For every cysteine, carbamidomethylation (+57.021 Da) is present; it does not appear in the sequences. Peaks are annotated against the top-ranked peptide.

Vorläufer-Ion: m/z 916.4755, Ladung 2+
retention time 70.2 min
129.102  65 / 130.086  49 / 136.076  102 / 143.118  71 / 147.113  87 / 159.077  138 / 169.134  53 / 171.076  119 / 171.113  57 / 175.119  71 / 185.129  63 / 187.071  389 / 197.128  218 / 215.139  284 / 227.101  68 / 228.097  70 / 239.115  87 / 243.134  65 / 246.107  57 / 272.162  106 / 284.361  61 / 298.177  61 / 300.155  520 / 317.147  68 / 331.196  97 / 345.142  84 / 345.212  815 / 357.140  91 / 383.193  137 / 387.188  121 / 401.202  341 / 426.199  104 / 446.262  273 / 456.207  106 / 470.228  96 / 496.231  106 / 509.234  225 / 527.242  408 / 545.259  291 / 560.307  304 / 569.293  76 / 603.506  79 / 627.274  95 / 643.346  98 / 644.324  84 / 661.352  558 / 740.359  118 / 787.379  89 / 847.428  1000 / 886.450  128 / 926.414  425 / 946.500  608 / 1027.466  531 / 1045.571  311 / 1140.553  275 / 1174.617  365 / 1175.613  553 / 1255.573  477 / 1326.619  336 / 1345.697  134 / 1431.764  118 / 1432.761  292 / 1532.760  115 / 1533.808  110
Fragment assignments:
ion	m/z
y1 +K	147.113
y3 +PT	345.212
y4 +T	446.262
y5 +N	560.307
y6 +T	661.352
y7 +W	847.428
y8 +V	946.500
y9 +V	1045.571
y10 +E	1174.617
y13 +SGI	1431.764
b2 +DA	187.071
b3 +I	300.155
b4 +T	401.202
b6 +SG	545.259
b8 +IE	787.379
b9 +V	886.450
y1-H2O	129.102
y1-NH3	130.086
y6-H2O	643.346
y6-NH3	644.324
b4-H2O	383.193
b5-H2O	470.228
b6-H2O	527.242
a2	159.077
a3	272.162
internal GI-CO	143.118
internal GI	171.113
internal AI	185.129
internal IT-H2O	197.128
internal IT	215.139
internal TSG-H2O	228.097
internal IE	243.134
internal TSG	246.107
internal TNT	317.147
internal SGIE	387.188
Plausible peptides:
1) DAITSGIEVVWTNTPTK	99%
PTMs: none
Elemental formula: C81H130N20O28
Monoisotopic mass: 1830.9363 Da
Intensity explained: 63%
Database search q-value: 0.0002
Protein match: Catalase-peroxidase (katG, P9WIE5)
Organism: Mycobacterium tuberculosis
Measured neutral mass: 1830.936 Da

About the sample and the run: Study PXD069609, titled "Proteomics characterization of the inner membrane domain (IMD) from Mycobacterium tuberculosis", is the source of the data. Species of origin: Mycobacterium tuberculosis TBR27. Proteolysis: trypsin. These spectra were measured on Q Exactive.